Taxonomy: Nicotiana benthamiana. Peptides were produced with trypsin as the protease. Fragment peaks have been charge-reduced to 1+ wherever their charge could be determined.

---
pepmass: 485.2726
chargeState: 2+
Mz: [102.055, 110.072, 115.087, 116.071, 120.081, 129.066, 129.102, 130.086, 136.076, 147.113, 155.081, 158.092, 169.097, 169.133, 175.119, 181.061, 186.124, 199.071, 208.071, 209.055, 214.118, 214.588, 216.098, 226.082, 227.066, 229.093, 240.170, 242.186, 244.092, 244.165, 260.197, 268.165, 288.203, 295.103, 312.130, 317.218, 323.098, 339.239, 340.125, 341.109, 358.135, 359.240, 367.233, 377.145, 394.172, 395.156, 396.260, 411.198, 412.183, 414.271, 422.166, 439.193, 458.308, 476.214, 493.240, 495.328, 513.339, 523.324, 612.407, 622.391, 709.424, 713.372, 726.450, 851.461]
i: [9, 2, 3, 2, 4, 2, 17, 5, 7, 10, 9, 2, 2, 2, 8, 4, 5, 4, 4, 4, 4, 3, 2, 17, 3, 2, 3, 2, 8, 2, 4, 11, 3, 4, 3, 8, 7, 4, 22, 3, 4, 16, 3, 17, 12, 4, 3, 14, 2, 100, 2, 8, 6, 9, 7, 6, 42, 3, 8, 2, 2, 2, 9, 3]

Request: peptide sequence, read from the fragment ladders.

The precursor at m/z 485.2726, charge 2+, has a neutral mass of 968.531 Da.

y series read C-terminus first; origin at water plus a proton (19.018):
y1 147.113: +128.095 = K
y2 260.197: +113.084 = L/I
y3 317.218: +57.021 = G
y4 414.271: +97.053 = P
y5 513.339: +99.068 = V
y6 612.407: +99.068 = V
y7 726.450: +114.043 = N
Whole peptide (MH+) minus the last y ion: 243.09 = perhaps D + Q, or E + N, or G + W (order unknown)

The b series is read from the N-terminus and starts from a proton (1.007):
b2 244.092: +243.085 = perhaps D + Q, or E + N, or G + W (order unknown)
b3 358.135: +114.043 = N

That gives <243.085>NVVPGLK; these steps do not settle the rest. Mass does not tell L from I, so L stands for either.

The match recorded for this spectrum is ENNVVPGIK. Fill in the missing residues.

EN accounts for the 243.085 gap (calc. 243.086).
Its calculated mass is 968.529 Da, and the precursor gives 968.531.

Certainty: firm
Peak assignments: 414.271 (y4); 513.339 (y5); 340.125 (b3-H2O); 129.102 (y1-H2O); 226.082 (b2-H2O); 268.165 (internal PGI); 147.113 (y1); 726.450 (y7); 102.055 (a1); 155.081 (internal PG); 439.193 (b4-H2O); 612.407 (y6); 244.092 (b2); 317.218 (y3); 130.086 (y1-NH3); 186.124 (internal NV-CO); 260.197 (y2); 358.135 (b3); 214.118 (internal NV); 396.260 (y4-H2O); 227.066 (b2-NH3); 367.233 (internal VPGI); 341.109 (b3-NH3); 709.424 (y7-NH3); 216.098 (a2); 242.186 (y2-H2O); 229.093 (internal NN)